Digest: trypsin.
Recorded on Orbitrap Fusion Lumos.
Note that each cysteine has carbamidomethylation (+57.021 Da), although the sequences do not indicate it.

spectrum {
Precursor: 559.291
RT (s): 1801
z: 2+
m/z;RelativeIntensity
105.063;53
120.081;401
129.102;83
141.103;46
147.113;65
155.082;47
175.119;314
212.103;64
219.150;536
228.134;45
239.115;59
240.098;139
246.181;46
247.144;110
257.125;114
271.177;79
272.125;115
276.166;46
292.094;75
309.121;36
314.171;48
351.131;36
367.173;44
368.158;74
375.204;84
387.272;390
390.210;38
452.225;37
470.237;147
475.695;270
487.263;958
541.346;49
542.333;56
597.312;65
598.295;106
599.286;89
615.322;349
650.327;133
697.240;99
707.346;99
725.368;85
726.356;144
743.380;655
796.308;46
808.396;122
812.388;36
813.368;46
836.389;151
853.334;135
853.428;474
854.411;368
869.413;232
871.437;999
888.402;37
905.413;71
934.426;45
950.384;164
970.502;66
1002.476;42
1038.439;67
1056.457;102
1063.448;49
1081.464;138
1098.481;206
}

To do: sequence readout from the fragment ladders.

The 2+ precursor ion, m/z 559.291, has neutral mass 1116.567 Da.

y series | from C-terminus | start H2O + H+ (19.018):
y1 175.119: +156.101 = R
y2 276.166: +101.047 = T
y3 390.210: +114.044 = N
y4 487.263: +97.053 = P
y5 615.322: +128.059 = Q
y6 743.380: +128.058 = Q
y7 871.437: +128.057 = Q
y8 970.502: +99.065 = V
Gap from the last y ion to MH+: 147.07 = F

The b ladder begins at 1.007 (a proton) and is read from the N-terminus:
b2 247.144: +246.137 = a mass that would fit F + V
b3 375.204: +128.060 = Q

Peptide: FVQQQPNTR | calculated mass: 1116.568 Da.

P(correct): 0.99
Labelled peaks: y1 175.119, y2 276.166, y3 390.210, y4 487.263, y5 615.322, y6 743.380, y7 871.437, y8 970.502, b2 247.144, b3 375.204, y4-NH3 470.237, y5-H2O 597.312, y5-NH3 598.295, y6-H2O 725.368, y6-NH3 726.356, y7-H2O 853.428, y7-NH3 854.411, a2 219.150, PN internal 212.103, VQ internal 228.134, QQ internal 257.125, F immonium 120.081